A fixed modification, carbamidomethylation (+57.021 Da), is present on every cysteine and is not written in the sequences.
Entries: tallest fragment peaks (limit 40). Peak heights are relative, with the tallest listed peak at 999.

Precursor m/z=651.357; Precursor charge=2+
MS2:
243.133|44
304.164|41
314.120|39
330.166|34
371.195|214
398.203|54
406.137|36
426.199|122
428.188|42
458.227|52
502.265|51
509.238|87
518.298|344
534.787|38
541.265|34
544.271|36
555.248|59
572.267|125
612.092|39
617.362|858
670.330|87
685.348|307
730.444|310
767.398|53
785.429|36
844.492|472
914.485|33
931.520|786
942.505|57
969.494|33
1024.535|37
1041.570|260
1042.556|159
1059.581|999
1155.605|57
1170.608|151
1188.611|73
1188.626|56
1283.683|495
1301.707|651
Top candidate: LEQSNIVK(hib)ER
Conf.: highly likely, 90%
Share of listed intensity explained: 81%
Bonds covered: 8 of 9
Protein's organism: Mus musculus
Measured neutral mass: 1300.699 Da
Order taken from the database: E9-R10
Fragment assignments: 243.133 -> b2 | 304.164 -> y2 | 371.195 -> b3 | 458.227 -> b4 | 518.298 -> y3 | 544.271 -> a5 | 555.248 -> b5-NH3 | 572.267 -> b5 | 617.362 -> y4 | 685.348 -> b6 | 730.444 -> y5 | 767.398 -> b7-NH3 | 844.492 -> y6 | 914.485 -> y7-NH3 | 931.520 -> y7 | 1041.570 -> y8-H2O | 1042.556 -> y8-NH3 | 1059.581 -> y8 | 1170.608 -> y9-H2O | 1188.626 -> y9 | 1301.707 -> prec

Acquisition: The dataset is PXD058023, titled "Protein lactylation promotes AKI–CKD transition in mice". Sample organism: Mus musculus. Experimental condition: material: kidney. The enzyme used for digestion was trypsin. These spectra were measured on timsTOF Pro. Charge deconvolution was applied to those fragments whose charge was readable.